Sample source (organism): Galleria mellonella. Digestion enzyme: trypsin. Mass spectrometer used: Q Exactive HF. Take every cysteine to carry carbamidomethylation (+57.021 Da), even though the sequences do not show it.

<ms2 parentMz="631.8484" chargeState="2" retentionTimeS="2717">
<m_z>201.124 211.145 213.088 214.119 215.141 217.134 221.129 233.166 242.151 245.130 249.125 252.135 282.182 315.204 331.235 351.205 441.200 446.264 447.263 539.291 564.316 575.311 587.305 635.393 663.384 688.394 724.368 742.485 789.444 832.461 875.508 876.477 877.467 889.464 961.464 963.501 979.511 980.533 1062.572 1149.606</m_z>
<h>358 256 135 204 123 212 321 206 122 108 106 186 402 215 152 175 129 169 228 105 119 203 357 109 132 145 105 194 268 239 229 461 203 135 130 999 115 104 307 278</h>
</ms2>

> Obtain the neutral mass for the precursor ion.
1261.682 Da, where the mass equals 2 times (m/z − 1.00728).

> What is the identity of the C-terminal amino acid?
The residue is lysine (K).

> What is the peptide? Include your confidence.
LSVSSTLEDALK (confidence 99%)

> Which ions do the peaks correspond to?
963.501 = y9, 876.477 = y8, 282.182 = b3-H2O, 201.124 = b2, 1062.572 = y10, 1149.606 = y11, 789.444 = y7, 575.311 = b6, 446.264 = y4, 331.235 = y3, 688.394 = b7, 215.141 = int TL

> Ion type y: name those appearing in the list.
y3, y4, y7, y8, y9, y10 and y11.

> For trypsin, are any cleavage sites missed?
None present.